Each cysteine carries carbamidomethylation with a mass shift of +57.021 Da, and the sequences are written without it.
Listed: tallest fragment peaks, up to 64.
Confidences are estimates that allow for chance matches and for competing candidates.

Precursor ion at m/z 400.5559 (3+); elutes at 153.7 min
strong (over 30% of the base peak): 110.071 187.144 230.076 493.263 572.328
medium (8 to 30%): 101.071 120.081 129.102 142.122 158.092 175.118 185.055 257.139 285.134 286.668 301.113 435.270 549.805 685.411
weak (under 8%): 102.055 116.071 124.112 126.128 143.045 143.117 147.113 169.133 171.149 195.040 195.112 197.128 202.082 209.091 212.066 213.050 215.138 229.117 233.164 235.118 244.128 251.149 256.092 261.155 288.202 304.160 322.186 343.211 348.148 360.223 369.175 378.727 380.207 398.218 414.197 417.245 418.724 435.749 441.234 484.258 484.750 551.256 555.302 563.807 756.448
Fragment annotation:
* 187.144 = a2
* 110.071 = imm(H)
* 493.263 = y8^2
* 572.328 = y4
* 230.076 = DN internal
* 175.118 = y1
* 435.270 = y3
* 120.081 = imm(F)
* 301.113 = DNA internal
* 286.668 = y4^2
* 685.411 = y5
* 257.139 = HF-28 internal
* 285.134 = HF internal
* 549.805 = y9^2
* 158.092 = y1-17
* 484.750 = y8-17^2
* 435.749 = y7^2
* 756.448 = y6
* 288.202 = y2
* 378.727 = y6^2
* 215.138 = b2
* 251.149 = LH internal
* 202.082 = DN-28 internal
* 398.218 = LHF internal
* 484.258 = y8-18^2
* 343.211 = y5^2
* 555.302 = y4-17
* 197.128 = b2-18
* 229.117 = ID internal
* 322.186 = ALH internal
* 414.197 = IDNA internal
Match: TIDNALHFIR
How sure: 99%
Close rivals: none
PTMs: none
Molecular formula: C54H86N16O15
Calculated monoisotopic mass: 1198.6459 Da
Intensity explained: 75%
Backbone bonds with an ion: 9 of 9
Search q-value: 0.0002
Observed mass: 1198.646 Da
Stretches of unproven order: none

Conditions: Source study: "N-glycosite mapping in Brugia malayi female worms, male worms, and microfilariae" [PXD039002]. Derived from Brugia malayi. Recorded for this sample: material: whole worms; time: adult male; treatment: PNGase F deglycosylation in 18O water; extract: total tryptic peptides (no enrichment). Protease for the digest: trypsin. Acquired on Q Exactive.